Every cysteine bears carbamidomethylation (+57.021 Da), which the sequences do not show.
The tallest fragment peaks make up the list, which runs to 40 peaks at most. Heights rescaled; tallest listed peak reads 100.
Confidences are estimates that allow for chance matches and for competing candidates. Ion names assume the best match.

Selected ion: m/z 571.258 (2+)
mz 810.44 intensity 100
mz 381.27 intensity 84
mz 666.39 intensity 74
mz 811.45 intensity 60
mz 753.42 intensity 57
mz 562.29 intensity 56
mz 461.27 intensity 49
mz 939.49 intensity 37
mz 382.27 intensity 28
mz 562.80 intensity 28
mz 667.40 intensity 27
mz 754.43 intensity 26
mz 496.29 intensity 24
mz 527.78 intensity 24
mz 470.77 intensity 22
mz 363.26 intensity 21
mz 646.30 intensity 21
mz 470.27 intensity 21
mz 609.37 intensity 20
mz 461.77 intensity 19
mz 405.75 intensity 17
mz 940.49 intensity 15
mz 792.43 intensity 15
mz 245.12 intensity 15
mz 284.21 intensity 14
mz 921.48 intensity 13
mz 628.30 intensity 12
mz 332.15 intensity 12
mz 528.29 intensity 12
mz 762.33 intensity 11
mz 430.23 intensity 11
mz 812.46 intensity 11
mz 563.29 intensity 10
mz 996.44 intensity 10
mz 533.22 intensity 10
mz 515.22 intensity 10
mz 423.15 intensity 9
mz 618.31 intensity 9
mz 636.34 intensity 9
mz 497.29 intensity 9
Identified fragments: 284.21 y2 +HK, 381.27 y3 +P, 496.29 y4 +D, 609.37 y5 +L, 666.39 y6 +G, 753.42 y7 +S, 810.44 y8 +G, 405.75 y8^2, 939.49 y9 +E, 470.27 y9^2, 527.78 y10^2 +D, 332.15 b3 +SDE, 533.22 b6 +GSG, 646.30 b7 +L, 363.26 y3-H2O, 792.43 y8-H2O, 921.48 y9-H2O, 461.27 y9-H2O^2, 515.22 b6-H2O, 628.30 b7-H2O, 618.31 a7, 562.29 p-H2O^2, 382.27 y3 iso1, 497.29 y4 iso1, 667.40 y6 iso1, 754.43 y7 iso1, 811.45 y8 iso1, 940.49 y9 iso1
Top candidate: SDEGSGLDPHK (firm)
Mods: none | Theoretical neutral mass: 1140.5047 Da | Explained intensity: 84% | Bonds covered: 9 of 10 | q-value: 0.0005 | Protein: Congo red hypersensitive protein 2 (UTR2, P32623) | Neutral mass: 1140.501 Da | Cleavage: one end was not made by the enzyme

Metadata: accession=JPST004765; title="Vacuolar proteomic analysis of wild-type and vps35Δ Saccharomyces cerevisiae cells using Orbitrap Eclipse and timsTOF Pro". In terms of species, the sample is from Saccharomyces cerevisiae. Conditions of this sample: strain: BY4741; material: isolated vacuoles; genotype: vps35 deletion; time: stationary phase. The digesting enzyme was trypsin. Fragment m/z values are accurate only to about 0.5.